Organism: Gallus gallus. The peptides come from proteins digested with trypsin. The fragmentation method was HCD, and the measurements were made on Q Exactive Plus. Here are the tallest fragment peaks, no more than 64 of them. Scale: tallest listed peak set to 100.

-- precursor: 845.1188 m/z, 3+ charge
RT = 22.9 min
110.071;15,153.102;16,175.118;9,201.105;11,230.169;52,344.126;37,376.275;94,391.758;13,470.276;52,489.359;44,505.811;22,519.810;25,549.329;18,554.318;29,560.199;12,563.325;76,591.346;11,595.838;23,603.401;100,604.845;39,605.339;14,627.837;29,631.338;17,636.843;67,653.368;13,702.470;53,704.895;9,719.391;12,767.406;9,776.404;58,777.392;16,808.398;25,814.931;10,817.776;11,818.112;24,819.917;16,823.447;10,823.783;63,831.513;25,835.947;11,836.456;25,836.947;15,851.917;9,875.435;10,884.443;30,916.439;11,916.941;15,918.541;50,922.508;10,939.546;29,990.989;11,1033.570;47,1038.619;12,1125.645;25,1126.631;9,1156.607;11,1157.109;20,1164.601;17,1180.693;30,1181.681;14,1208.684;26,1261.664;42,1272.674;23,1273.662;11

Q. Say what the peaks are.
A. y1 +K[TMT6plex] 376.275, y2 +L 489.359, y3 +N 603.401, y4 +V 702.470, y5 +E 831.513, y6 +S 918.541, y7 +D 1033.570, y8 +M 1164.601, y9 +P 1261.664, y9^2 631.338, b6 939.546, b6^2 470.276, b7 +V 1038.619, b7^2 519.810, b8 +S 1125.645, b8^2 563.325, b9 +M[Oxidation] 1272.674, b9^2 636.843, b12^2 +PMD 808.398, b13^2 +S 851.917, b14^2 +E 916.439, b8-18^2 554.318, b9-64 1208.684, b9-18^2 627.837, precursor-64^3 823.783, internal-PMD 344.126, internal-PMDSE 560.199, tag ion 230.169, b14^2+i 916.941

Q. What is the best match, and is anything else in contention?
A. [TMT6plex]-ERPVVEVSM[Oxidation]PMDSEVNLK[TMT6plex] 99%